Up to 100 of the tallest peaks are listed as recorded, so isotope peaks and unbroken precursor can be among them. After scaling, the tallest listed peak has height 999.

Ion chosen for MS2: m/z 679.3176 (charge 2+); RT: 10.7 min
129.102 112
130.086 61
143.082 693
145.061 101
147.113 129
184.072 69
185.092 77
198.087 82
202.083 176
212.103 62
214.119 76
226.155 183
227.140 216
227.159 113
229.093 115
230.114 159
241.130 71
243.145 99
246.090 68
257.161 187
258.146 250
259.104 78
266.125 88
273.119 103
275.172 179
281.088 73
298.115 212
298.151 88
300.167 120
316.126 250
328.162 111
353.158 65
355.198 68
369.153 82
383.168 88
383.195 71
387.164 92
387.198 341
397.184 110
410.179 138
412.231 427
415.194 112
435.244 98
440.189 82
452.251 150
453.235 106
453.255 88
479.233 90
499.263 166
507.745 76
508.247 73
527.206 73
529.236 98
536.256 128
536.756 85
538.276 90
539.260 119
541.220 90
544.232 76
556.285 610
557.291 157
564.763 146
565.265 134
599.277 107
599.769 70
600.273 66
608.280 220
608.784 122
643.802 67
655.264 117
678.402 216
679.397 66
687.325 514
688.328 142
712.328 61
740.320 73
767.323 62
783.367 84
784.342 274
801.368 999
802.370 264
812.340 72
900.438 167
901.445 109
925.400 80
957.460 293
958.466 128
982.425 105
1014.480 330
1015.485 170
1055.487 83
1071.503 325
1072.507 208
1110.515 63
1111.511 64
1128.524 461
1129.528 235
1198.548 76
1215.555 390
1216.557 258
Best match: AASGGGGVNMGSHQK
P(correct): 99%
Competing matches: n/a
Modified residues: none | Elemental formula: C53H88N20O20S | Monoisotopic mass: 1356.6204 Da | Intensity explained: 73% | Bonds covered: 14 of 14 | From protein: Gamma-adducin (ADD3, Q9UEY8)
Assigned peaks:
- y1-H2O, 129.102
- y1-NH3, 130.086
- b2, 143.082
- int(SG), 145.061
- y1, 147.113
- int(SGG-H2O), 184.072
- int(SGG), 202.083
- b3-H2O, 212.103
- int(VN), 214.119
- int(GGGG), 229.093
- b3, 230.114
- int(NM), 246.090
- y2-H2O, 257.161
- y2-NH3, 258.146
- int(SGGG), 259.104
- int(HQ), 266.125
- int(ASGG), 273.119
- y2, 275.172
- int(GGVN), 328.162
- int(SHQ), 353.158
- b6-H2O, 383.168
- int(GSHQ), 410.179
- y3, 412.231
- b7-H2O, 440.189
- y9^2+, 479.233
- y4, 499.263
- y10^2+, 507.745
- y10^2+ isotope, 508.247
- y11^2+, 536.256
- y11^2+ isotope, 536.756
- y5-H2O, 538.276
- b8-H2O, 539.260
- y5, 556.285
- y5 isotope, 557.291
- y12^2+, 564.763
- y12^2+ isotope, 565.265
- y13-H2O^2+, 599.277
- y13-NH3^2+, 599.769
- y13-NH3^2+ isotope, 600.273
- y13^2+, 608.280
- y13^2+ isotope, 608.784
- y14^2+, 643.802
- y6, 687.325
- y6 isotope, 688.328
- b10-H2O, 784.342
- y7, 801.368
- y7 isotope, 802.370
- y8, 900.438
- y8 isotope, 901.445
- y9, 957.460
- y9 isotope, 958.466
- y10, 1014.480
- y10 isotope, 1015.485
- y11, 1071.503
- y11 isotope, 1072.507
- y12-H2O, 1110.515
- y12-H2O isotope, 1111.511
- y12, 1128.524
- y12 isotope, 1129.528
- y13, 1215.555
- y13 isotope, 1216.557

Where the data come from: The sample derives from Homo sapiens. Conditions of this sample: clinical group: histologically normal; time: adult; material: monocytes; extract: basic reversed-phase peptide fractionation; method: basic reversed-phase fractionation, LTQ Orbitrap Elite; fraction: 12. Fragmented using HCD.